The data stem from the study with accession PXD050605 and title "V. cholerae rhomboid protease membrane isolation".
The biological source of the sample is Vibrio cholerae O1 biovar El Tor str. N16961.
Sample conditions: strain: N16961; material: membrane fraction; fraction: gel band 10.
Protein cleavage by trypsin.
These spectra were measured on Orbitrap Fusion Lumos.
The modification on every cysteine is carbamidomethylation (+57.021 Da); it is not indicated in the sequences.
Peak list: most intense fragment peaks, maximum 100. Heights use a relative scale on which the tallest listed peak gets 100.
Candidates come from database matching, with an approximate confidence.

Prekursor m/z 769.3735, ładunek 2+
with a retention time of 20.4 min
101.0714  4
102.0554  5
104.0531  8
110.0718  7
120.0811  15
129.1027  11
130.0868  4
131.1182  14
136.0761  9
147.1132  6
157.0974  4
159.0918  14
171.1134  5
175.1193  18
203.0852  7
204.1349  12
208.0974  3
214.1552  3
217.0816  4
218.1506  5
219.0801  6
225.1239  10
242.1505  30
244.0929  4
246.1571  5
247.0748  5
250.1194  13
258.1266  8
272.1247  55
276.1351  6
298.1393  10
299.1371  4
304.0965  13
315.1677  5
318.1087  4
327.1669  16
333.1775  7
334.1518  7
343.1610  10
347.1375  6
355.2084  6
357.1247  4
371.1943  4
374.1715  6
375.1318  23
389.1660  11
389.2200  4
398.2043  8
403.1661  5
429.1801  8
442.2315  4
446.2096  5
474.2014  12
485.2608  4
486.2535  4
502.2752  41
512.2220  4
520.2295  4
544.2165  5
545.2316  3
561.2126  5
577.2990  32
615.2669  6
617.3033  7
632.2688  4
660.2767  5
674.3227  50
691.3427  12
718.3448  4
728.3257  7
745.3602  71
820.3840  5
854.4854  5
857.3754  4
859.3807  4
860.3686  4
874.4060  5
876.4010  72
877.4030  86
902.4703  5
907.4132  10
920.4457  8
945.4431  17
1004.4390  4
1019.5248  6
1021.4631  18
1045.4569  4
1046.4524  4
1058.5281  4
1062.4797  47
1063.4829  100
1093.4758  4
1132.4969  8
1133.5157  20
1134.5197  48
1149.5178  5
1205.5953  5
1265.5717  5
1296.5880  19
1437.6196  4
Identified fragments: 147.1132 y1, 204.1349 y2, 333.1775 y3, 577.2990 y5, 691.3427 y6, 820.3840 y7, 907.4132 y8, 1021.4631 y9, 1149.5178 y10, 1296.5880 y11, 242.1505 b2, 389.2200 b3, 129.1027 y1-H2O, 130.0868 y1-NH3, 315.1677 y3-H2O, 1004.4390 y9-NH3, 1132.4969 y10-NH3, 225.1239 b2-NH3, 214.1552 a2, 374.1715 PFE internal, 101.0714 imm(Q), 102.0554 imm(E), 120.0811 imm(F)
Proposed sequence: IQFQNSENPFEGK
Probability: 90%
Next best: none close
Chemical formula: C68H100N18O23; Error: +7.5 ppm; Share of listed intensity explained: 18%; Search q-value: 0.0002; Protein match: GTPase Der (der, Q9KTW7); Position in protein: 458-470; Species: Vibrio cholerae; Measured neutral mass: 1536.732 Da; Residues whose order the peaks leave open: I1-Q2, P9-F10
Probable second peptide in the scan: VGDMAWMAGDQQAR [z=2] - 157.0974 b2, 175.1193 y1, 246.1571 y2, 272.1247 b3, 403.1661 b4, 474.2014 b5, 502.2752 y4, 617.3033 y5, 674.3227 y6, 745.3602 y7, 876.4010 y8, 1062.4797 y9, 1133.5157 y10